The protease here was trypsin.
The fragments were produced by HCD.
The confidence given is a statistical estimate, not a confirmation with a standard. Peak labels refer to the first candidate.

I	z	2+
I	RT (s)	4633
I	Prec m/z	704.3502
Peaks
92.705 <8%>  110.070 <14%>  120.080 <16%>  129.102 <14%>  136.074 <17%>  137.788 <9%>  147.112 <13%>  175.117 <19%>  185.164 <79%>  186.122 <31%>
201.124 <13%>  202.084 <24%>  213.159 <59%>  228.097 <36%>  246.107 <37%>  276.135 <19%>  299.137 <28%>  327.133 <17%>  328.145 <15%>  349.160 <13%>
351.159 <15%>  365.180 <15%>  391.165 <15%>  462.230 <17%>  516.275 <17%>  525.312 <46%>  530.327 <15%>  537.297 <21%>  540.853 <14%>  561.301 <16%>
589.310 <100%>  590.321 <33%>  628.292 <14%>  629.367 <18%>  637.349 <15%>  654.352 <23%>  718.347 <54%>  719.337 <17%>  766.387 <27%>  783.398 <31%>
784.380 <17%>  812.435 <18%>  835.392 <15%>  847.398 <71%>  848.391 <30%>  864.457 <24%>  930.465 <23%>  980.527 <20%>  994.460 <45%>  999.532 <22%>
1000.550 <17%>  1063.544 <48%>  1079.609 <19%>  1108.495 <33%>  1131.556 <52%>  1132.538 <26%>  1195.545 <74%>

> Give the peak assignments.
- imm(F), 120.080
- y1, 175.117
- a2, 185.164
- b2, 213.159
- LSNF internal, 462.230
- y5-64, 525.312
- b5, 561.301
- y5, 589.310
- y6-64, 654.352
- y6, 718.347
- y7-64, 783.398
- y7, 847.398
- y8-64, 930.465
- y8, 994.460
- y9, 1108.495
- y10, 1195.545

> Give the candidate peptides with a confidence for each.
VLSNFEEPGLM(+15.99)R (confident, 98%)

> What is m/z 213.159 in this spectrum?
m/z 213.159: b2, the first 2 residues (VL), charge 1+.

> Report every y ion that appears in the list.
y1, y5, y6, y7, y8, y9 and y10.

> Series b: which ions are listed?
b2 and b5.

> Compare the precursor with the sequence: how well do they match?
The computed m/z is 704.3505; the error is therefore -0.4 ppm.